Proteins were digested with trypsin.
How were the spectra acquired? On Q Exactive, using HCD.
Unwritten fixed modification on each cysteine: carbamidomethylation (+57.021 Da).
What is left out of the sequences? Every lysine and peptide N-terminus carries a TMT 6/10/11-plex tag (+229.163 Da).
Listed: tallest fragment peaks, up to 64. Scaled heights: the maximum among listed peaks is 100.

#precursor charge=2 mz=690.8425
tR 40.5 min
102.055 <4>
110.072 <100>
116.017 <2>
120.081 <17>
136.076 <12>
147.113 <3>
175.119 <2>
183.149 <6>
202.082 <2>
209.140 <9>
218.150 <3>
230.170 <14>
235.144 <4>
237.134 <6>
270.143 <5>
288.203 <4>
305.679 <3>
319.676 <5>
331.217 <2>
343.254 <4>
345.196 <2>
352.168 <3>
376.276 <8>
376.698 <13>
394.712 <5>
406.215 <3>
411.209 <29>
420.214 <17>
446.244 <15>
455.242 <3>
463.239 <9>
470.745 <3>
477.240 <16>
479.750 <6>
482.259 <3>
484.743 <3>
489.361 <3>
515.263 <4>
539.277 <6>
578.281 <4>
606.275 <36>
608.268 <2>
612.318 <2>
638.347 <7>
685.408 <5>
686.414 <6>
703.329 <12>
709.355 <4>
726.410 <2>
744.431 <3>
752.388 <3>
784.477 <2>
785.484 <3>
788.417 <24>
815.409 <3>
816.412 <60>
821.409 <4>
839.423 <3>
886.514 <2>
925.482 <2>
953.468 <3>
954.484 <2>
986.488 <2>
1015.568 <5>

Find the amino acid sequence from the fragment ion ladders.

The precursor ion (m/z 690.8425, charge 2+) has a neutral mass of 1379.670 Da.

We read the b series from the N-terminus, starting from a proton (1.007):
b1 331.217: +330.210 = T with the terminal +229.16
b2 446.244: +115.027 = D
b3 606.275: +160.031 = C(+57.02)
b4 703.329: +97.054 = P
b5 816.412: +113.083 = L/I
b6 953.468: +137.056 = H
What is left from the last b ion to MH+ less water: 409.20 = unidentified residues

These singly charged ions give only part of the sequence: TDCPLH{409.20}. Any L could be I.

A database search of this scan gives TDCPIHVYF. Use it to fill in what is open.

Gap 409.20 -> VYF (409.200)
Peptide mass: 1379.675 Da (calculated).

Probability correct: 95%
Assigned peaks:
b(1): 331.217
b(2): 446.244
b(3): 606.275
b(4): 703.329
b(5): 816.412
b(6): 953.468
b(6)²⁺: 477.240
a(3): 578.281
a(5): 788.417
int(HV-CO): 209.140
int(HV): 237.134
imm H: 110.072
imm F: 120.081
imm Y: 136.076
intact tag: 230.170